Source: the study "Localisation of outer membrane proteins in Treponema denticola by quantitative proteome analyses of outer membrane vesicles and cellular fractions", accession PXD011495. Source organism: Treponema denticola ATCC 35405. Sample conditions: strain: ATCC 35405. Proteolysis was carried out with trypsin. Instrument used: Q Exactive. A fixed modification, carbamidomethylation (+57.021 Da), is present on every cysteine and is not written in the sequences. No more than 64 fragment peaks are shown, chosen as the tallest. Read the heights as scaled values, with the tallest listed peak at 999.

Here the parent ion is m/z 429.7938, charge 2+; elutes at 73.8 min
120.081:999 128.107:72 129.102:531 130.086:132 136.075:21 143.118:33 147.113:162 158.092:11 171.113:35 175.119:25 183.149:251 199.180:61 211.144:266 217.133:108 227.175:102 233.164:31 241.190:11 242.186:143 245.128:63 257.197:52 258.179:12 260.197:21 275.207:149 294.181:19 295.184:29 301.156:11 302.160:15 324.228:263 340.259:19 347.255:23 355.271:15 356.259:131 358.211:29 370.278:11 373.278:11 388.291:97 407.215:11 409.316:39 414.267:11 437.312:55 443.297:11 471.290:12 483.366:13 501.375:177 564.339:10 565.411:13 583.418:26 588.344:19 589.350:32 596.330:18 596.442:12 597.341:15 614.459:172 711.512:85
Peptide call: FPLLLKK
Confidence: 65%
Competing matches: FIPLLKK 5%; anything else 30%
Observed mass: 857.573 Da
What each peak is (first sequence): imm F = 120.08; y_1-H2O = 129.10; y_1-NH3 = 130.09; y_1 = 147.11; int(PL-CO) = 183.15; int(LL-CO) = 199.18; int(PL) = 211.14; a_2 = 217.13; int(LL) = 227.18; int(LK) = 242.19; b_2 = 245.13; y_2-H2O = 257.20; y_2-NH3 = 258.18; y_2 = 275.21; int(PLL) = 324.23; int(LLL) = 340.26; int(LLK) = 355.27; y_6 2+ = 356.26; b_3 = 358.21; y_3-H2O = 370.28; y_3 = 388.29; int(PLLL) = 437.31; y_4-H2O = 483.37; y_4 = 501.38; y_5 = 614.46; y_6 = 711.51